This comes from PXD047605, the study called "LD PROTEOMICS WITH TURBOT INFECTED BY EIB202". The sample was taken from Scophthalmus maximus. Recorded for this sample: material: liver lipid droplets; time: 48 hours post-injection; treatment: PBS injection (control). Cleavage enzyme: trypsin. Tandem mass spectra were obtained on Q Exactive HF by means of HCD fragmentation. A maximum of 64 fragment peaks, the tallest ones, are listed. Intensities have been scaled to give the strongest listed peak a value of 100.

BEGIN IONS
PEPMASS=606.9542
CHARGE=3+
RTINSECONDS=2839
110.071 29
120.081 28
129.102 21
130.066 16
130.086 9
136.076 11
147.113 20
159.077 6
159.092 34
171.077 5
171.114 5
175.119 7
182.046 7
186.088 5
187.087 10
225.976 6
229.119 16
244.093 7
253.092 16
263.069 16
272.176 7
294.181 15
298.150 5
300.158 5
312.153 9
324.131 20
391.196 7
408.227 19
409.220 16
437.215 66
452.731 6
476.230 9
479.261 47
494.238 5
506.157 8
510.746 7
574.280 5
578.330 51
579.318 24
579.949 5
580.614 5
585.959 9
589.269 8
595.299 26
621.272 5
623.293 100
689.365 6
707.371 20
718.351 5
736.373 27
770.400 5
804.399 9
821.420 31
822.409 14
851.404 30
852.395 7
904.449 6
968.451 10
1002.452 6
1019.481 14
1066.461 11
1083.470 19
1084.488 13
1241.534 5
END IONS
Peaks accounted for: immonium H = 110.071, immonium F = 120.081, y1-18 = 129.102, y1-17 = 130.086, y1 = 147.113, immonium W = 159.092, VA internal = 171.114, AN internal = 186.088, ID internal = 229.119, NE internal = 244.093, b2 = 253.092, DM[Oxidation] internal = 263.069, y2 = 294.181, DAL internal = 300.158, b5^2 = 312.153, b3 = 324.131, y3-17 = 391.196, y3 = 408.227, a4 = 409.220, b4 = 437.215, y4 = 479.261, DM[Oxidation]NE internal = 506.157, y5 = 578.330, a5 = 595.299, b10^2 = 621.272, b5 = 623.293, y6-18 = 689.365, y6 = 707.371, b6 = 736.373, y7-17 = 804.399, y7 = 821.420, b7 = 851.404, y8-64 = 904.449, y8 = 968.451, y9-64 = 1019.481, y9-17 = 1066.461, y9 = 1083.470, b10 = 1241.534
Assignment: HDALWIDM[Oxidation]NEVANFK (prob. 0.99)
Chemical formula: C81H119N21O25S | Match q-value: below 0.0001 | Order taken from the database: H1-D2